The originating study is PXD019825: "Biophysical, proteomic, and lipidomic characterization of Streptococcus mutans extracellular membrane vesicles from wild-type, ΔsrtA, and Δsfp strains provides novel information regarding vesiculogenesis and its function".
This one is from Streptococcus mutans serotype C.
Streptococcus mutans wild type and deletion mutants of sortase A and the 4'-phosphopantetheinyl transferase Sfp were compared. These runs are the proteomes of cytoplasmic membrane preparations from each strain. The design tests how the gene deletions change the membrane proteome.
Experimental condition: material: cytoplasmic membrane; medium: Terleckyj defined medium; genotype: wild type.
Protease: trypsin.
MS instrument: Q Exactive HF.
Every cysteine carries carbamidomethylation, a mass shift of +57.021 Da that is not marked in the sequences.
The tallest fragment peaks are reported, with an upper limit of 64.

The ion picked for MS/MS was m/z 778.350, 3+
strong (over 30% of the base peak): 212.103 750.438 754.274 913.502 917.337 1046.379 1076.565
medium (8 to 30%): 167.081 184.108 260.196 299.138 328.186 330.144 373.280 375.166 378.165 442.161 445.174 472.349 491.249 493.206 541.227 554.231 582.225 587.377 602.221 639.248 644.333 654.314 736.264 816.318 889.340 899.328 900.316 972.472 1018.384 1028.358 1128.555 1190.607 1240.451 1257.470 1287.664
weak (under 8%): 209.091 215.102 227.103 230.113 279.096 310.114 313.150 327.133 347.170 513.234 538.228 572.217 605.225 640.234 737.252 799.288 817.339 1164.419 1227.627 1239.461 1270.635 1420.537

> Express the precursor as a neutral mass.
Neutral mass = 3 × (m/z − 1.00728) = 2332.028 Da.

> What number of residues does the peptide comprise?
20 amino acid residues.

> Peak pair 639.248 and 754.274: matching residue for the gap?
Observed difference: 115.026. Matching residue: aspartate (D). Residue mass: 115.027.

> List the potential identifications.
GGSNEHGDYEPNYYYDVLLK
Match confidence: 99%

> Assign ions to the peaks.
b10 (1046.379), y6 (750.438), y7 (913.502), internal-PN (212.103), b9 (917.337), y8 (1076.565), b8 (754.274), y4 (472.349), y2 (260.196), y5 (587.377), y3 (373.280), internal-YDV (378.165), b6 (582.225), y10 (1287.664), b12 (1257.470), y9 (1190.607), internal-PNY (375.166), internal-YYD (442.161), a10 (1018.384), internal-YDVL (491.249), a9 (889.340), internal-YY-CO (299.138), internal-PN-CO (184.108), internal-DVL (328.186), a6 (554.231), b9-H2O (899.328), b8-H2O (736.264), internal-YYDV (541.227), internal-PNYYYD (816.318), y10 2+ (644.333), b12-NH3 (1240.451), b7 (639.248), b9-NH3 (900.316), internal-DY (279.096), internal-YY (327.133), internal-EP-H2O (209.091), internal-HGD (310.114), y10-NH3 (1270.635), b8-NH3 (737.252), internal-YYYD (605.225), internal-PNYY (538.228), b12-H2O (1239.461), internal-EP (227.103), b11 2+ (572.217), b13 (1420.537), internal-DV (215.102)

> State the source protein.
Phospho-2-dehydro-3-deoxyheptonate aldolase (aroG, Q8DSF2), residues 225 to 244.

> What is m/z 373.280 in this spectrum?
What appears at m/z 373.280 is y3, namely the last 3 residues (LLK), charge 1+.

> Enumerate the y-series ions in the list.
y2, y3, y4, y5, y6, y7, y8, y9 and y10.